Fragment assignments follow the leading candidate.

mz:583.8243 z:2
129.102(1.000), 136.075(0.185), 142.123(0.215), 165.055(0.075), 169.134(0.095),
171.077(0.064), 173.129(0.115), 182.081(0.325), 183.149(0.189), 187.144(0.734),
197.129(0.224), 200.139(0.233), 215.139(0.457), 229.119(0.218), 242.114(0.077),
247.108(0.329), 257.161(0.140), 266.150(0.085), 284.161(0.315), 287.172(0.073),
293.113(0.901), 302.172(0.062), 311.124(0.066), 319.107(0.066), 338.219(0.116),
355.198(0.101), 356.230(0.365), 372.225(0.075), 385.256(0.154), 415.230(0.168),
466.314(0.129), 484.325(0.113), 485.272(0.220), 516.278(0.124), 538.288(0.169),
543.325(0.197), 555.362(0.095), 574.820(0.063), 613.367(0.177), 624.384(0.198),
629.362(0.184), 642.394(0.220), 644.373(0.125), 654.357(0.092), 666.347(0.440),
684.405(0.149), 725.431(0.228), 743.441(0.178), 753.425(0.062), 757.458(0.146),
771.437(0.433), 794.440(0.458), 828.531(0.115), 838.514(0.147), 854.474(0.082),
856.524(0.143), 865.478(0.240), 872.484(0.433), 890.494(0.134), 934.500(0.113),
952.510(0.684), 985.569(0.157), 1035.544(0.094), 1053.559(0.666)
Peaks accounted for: 182.081 (y1 +Y) | 311.124 (y2 +E) | 538.288 (y4 +KV) | 666.347 (y6 +GA) | 794.440 (y7 +K) | 865.478 (y8 +A) | 952.510 (y9 +S) | 1053.559 (y10 +T) | 215.139 (b2 +IT) | 302.172 (b3 +S) | 629.362 (b7) | 757.458 (b8 +K) | 856.524 (b9 +V) | 985.569 (b10 +E) | 293.113 (y2-H2O) | 934.500 (y9-H2O) | 1035.544 (y10-H2O) | 197.129 (b2-H2O) | 284.161 (b3-H2O) | 355.198 (b4-H2O) | 838.514 (b9-H2O) | 187.144 (a2) | 828.531 (a9) | 574.820 (precursor-H2O++) | 200.139 (int AK) | 229.119 (int VE) | 257.161 (int AKG) | 287.172 (int SAK) | 356.230 (int GAKV) | 385.256 (int KGAK) | 136.075 (imm(Y))
Candidates: {"ITSAKGAKVEY": "99%"}
Elemental formula: C52H87N13O17
Cleavages seen: 9 of 10
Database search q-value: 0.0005
Protein match: Chaperonin homolog Hsp-60, mitochondrial (hsp-60, P50140)
Taxon: Caenorhabditis elegans
Order not fixed by the main ion series: G6-A7

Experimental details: Sample from Caenorhabditis elegans. The sample: strain: syp-4::ha(ie29); gfp::cosa-1(meIs8); genotype: HA-tagged SYP-4, GFP-tagged COSA-1; material: meiotic nuclei from germline; time: young adult (48 hours after L1); medium: peptone-enriched nematode growth medium with E. coli OP50; treatment: bait: anti-HA antibody (SYP-4::HA); extract: anti-HA immunoprecipitation, in-gel digestion. The protease here was chymotrypsin.